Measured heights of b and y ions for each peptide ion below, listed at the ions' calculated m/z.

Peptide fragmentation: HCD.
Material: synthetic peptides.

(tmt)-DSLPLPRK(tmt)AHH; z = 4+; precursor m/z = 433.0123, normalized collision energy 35
156.08 999 y1
345.20 350 b1
395.58 10 y8+++
432.23 490 b2
455.96 20 b8+++
479.64 40 b9+++
487.80 260 y6++
504.81 20 b7++
525.32 220 b10+++
544.34 60 y7++
545.31 390 b3
592.86 240 y8++
642.37 20 b4
649.41 20 y9++
718.95 50 b9++
755.45 30 b5

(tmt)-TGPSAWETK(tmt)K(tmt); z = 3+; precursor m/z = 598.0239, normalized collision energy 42
331.22 819 b1
367.27 140 y2++
376.28 999 y1
388.24 569 b2
417.79 440 y3++
482.32 170 y4++
485.29 30 b3
572.32 300 b4
575.36 230 y5++
610.87 160 y6++
643.36 480 b5
654.39 110 y7++
702.92 240 y8++
708.90 80 b9++
731.43 440 y9++
733.53 130 y2
829.44 170 b6
834.58 190 y3
958.48 190 b7
963.62 190 y4
1059.53 50 b8
1149.70 140 y5
1220.74 40 y6

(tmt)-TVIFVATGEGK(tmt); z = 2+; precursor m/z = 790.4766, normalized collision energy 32
331.22 599 b1
376.28 150 y1
430.29 959 b2
433.30 569 y2
543.37 999 b3
562.34 120 y3
619.36 470 y4
690.44 869 b4
720.41 569 y5
789.51 649 b5
791.45 949 y6
860.54 360 b6
890.51 539 y7
961.59 170 b7
1018.61 40 b8
1037.58 729 y8
1147.66 150 b9
1150.67 420 y9
1204.68 30 b10
1249.74 200 y10

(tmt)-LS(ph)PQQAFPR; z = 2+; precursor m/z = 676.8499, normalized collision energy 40
175.12 629 y1
272.17 579 y2
343.25 919 b1
419.24 200 y3
422.23 30 y7++
490.28 230 y4
510.25 110 b2
618.34 130 y5
735.36 110 b4
746.39 50 y6
843.45 999 y7
863.42 40 b5
934.46 30 b6

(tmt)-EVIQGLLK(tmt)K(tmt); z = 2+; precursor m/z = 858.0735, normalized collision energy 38
359.21 999 b1
376.28 529 y1
458.28 959 b2
480.35 20 y4++
508.87 100 y5++
571.37 599 b3
572.89 110 y6++
629.44 100 y7++
670.44 170 b8++
678.97 180 y8++
699.42 390 b4
733.53 370 y2
756.45 250 b5
846.62 310 y3
869.53 320 b6
959.70 100 y4
982.61 160 b7
1016.72 529 y5
1144.78 360 y6
1257.87 310 y7
1339.87 140 b8
1356.93 170 y8

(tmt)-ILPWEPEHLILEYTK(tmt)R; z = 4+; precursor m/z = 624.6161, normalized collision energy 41
175.12 130 y1
178.13 20 y2+++
266.69 10 y2++
343.25 430 b1
398.75 100 y4++
456.34 999 b2
463.27 20 y5++
467.95 70 y9+++
519.81 120 y6++
532.38 10 y2
543.32 10 y11+++
553.39 60 b3
576.35 270 y7++
616.34 20 b8++
632.89 280 y8++
672.88 10 b9++
701.42 150 y9++
739.47 190 b4
765.95 70 y10++
796.49 60 y4
814.47 90 y11++
868.51 170 b5
925.53 60 y5
1038.61 110 y6
1094.61 40 b7
1151.70 90 y7
1264.78 50 y8

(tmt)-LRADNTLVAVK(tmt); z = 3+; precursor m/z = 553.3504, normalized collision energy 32
238.18 20 y2++
250.18 20 b2++
285.70 10 b3++
323.23 20 y4++
343.21 819 b4++
376.28 430 y1
400.23 100 b5++
450.76 290 b6++
475.34 509 y2
507.30 859 b7++
546.38 999 y3
556.83 879 b8++
592.35 539 b9++
641.89 130 b10++
645.45 579 y4
685.42 50 b4
758.53 90 y5
799.46 20 b5
859.58 40 y6
900.51 80 b6
973.62 210 y7
1013.59 150 b7
1112.66 50 b8
1183.70 40 b9
1282.77 20 b10

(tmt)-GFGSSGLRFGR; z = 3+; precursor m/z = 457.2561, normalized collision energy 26
175.12 478 y1
232.14 261 y2
268.16 87 y4++
287.19 130 b1
324.70 87 y5++
379.21 999 y3
396.73 130 y7++
434.26 261 b2
440.24 174 y8++
468.75 174 y9++
491.28 739 b3
496.28 608 b8++
542.29 174 y10++
578.31 739 b4
598.32 912 b10++
665.35 348 b5
722.37 999 b6
835.45 130 b7

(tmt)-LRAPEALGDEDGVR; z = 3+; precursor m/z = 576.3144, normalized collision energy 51
175.12 999 y1
250.18 280 b2++
274.19 40 y2
285.70 30 b3++
331.21 789 y3
334.23 40 b4++
343.25 310 b1
398.75 230 b5++
434.27 90 b6++
446.24 110 y4
490.81 30 b7++
499.36 70 b2
519.32 40 b8++
570.39 20 b3
575.28 170 y5
576.83 180 b9++
690.31 20 y6
698.87 10 b11++
747.33 100 y7
796.49 140 b5
860.41 30 y8
867.52 50 b6
931.45 30 y9
1152.66 20 b9
1157.54 20 y11

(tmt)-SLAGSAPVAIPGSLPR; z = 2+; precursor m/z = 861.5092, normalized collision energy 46
175.12 280 y1
272.17 380 y2
317.20 999 b1
385.26 70 y3
430.29 470 b2
472.29 40 y4
501.32 330 b3
529.31 30 y5
558.34 370 b4
626.36 320 y6
645.38 579 b5
716.41 689 b6
739.45 40 y7
810.48 60 y8
813.47 60 b7
909.55 20 y9
912.54 120 b8
983.57 80 b9
1006.60 110 y10
1077.64 30 y11
1164.67 20 y12
1221.69 40 y13
1292.73 30 y14
1405.82 10 y15

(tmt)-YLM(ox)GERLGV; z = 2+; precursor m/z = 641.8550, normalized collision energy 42
118.09 110 y1
175.11 260 y2
288.19 70 y3
393.23 999 b1
444.29 350 y4
498.26 30 b6++
506.32 619 b2
573.34 60 y5
630.36 310 y6
653.35 90 b3
710.37 80 b4
839.42 30 b5
890.48 110 y8